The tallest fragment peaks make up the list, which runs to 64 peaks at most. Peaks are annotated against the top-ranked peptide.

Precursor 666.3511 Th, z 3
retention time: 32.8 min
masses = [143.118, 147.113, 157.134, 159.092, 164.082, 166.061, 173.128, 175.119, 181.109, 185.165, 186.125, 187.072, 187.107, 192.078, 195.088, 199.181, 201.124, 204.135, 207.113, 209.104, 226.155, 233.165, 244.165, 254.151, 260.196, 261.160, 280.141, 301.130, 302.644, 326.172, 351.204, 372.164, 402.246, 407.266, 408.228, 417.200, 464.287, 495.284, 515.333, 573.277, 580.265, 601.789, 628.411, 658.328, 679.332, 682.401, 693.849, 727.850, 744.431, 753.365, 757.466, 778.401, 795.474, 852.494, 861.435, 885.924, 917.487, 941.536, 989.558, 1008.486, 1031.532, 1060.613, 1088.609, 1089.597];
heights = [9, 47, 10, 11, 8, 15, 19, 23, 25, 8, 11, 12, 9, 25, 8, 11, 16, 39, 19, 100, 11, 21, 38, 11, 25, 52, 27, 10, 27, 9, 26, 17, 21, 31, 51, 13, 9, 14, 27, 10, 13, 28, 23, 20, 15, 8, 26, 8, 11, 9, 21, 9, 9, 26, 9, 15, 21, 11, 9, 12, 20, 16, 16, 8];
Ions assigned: 147.113 y1 | 204.135 y2 | 351.204 y3 | 464.287 y4 | 682.401 y6 | 795.474 y7 | 852.494 y8 | 989.558 y9 | 495.284 y9^2 | 209.104 b2 | 280.141 b3 | 417.200 b4 | 580.265 b5 | 679.332 b6 | 778.401 b7 | 1008.486 b9 | 573.277 b10^2 | 601.789 b11^2 | 658.328 b12^2 | 693.849 b13^2 | 186.125 y2-H2O | 187.107 y2-NH3 | 861.435 b8-H2O | 181.109 a2 | 173.128 int VT-CO | 195.088 int HG | 201.124 int VT | 233.165 int FL-CO | 261.160 int FL | 301.130 int HY | 408.228 int FLF
Peptide matches:
#1 AHAHYVVTEHGIAFLFGK	99%
Modifications: none | Molecular formula: C95H137N25O23 | Error: -0.2 ppm | Explained intensity: 56% | Precursor neutral mass: 1996.031 Da | Order not fixed by the main ion series: A1-H2, T8-E9
Likely also present: EGINC[Carbamidomethyl]EIINLR/2 at m/z 665.84, with 175.119 y1 | 187.072 b2 | 402.246 y3 | 515.333 y4 | 628.411 y5 | 917.487 y7 | 1031.532 y8

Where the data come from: Biological source: Echinococcus multilocularis. Conditions of this sample: material: metacestode vesicle tissue; method: nanoLC C18, Q Exactive, data-dependent label-free. Protein cleavage by trypsin. Ion dissociation was performed by HCD.